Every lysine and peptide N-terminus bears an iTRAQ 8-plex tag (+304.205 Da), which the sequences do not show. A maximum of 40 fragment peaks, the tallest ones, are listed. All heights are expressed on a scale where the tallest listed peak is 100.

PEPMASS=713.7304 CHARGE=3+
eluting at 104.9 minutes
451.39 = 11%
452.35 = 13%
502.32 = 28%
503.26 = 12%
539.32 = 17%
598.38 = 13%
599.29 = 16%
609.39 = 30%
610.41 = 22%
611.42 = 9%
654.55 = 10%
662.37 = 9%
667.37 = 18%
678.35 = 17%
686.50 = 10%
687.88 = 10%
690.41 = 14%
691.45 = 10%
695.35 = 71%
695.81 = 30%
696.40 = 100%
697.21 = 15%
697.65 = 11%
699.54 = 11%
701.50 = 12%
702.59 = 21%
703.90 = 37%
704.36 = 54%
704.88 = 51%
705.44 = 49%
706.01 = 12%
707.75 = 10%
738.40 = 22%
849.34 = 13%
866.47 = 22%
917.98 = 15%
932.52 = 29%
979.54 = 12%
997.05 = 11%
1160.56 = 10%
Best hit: TVNALEVELQAQHNLR (highly likely)
Monoisotopic mass: 2138.1751 Da | Matched intensity: 19% | Backbone bonds with an ion: 7 of 15 | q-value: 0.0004 | Observed mass: 2138.169 Da
Peak identities:
451.39 = 11% = unknown
452.35 = 13% = unknown
502.32 = 28% = unknown
503.26 = 12% = unknown
539.32 = 17% = y4
598.38 = 13% = unknown
599.29 = 16% = unknown
609.39 = 30% = unknown
610.41 = 22% = unknown
611.42 = 9% = unknown
654.55 = 10% = unknown
662.37 = 9% = unknown
667.37 = 18% = y5
678.35 = 17% = unknown
686.50 = 10% = unknown
687.88 = 10% = unknown
690.41 = 14% = b4
691.45 = 10% = unknown
695.35 = 71% = unknown
695.81 = 30% = unknown
696.40 = 100% = unknown
697.21 = 15% = unknown
697.65 = 11% = unknown
699.54 = 11% = unknown
701.50 = 12% = b10²⁺
702.59 = 21% = unknown
703.90 = 37% = unknown
704.36 = 54% = unknown
704.88 = 51% = unknown
705.44 = 49% = unknown
706.01 = 12% = unknown
707.75 = 10% = precursor-H2O³⁺
738.40 = 22% = y6
849.34 = 13% = unknown
866.47 = 22% = y7
917.98 = 15% = unknown
932.52 = 29% = b6
979.54 = 12% = y8
997.05 = 11% = unknown
1160.56 = 10% = b8

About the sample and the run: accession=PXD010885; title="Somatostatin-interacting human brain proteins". This sample is of Homo sapiens origin. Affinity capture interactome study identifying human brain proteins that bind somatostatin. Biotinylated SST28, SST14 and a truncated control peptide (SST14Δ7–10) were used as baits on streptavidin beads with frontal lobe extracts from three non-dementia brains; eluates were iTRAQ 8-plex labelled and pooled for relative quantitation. Conditions of this sample: material: brain frontal lobe extract; clinical group: non-dementia postmortem; extract: streptavidin affinity capture eluate with biotinylated somatostatin peptide baits; mixed baits: SST28, SST14, SST14Δ7–10 control. Proteins were cut into peptides with trypsin. Mass spectrometer: Orbitrap Fusion ETD. Fragmentation method: CID. Low-resolution MS/MS; allow 0.5 m/z on fragment masses.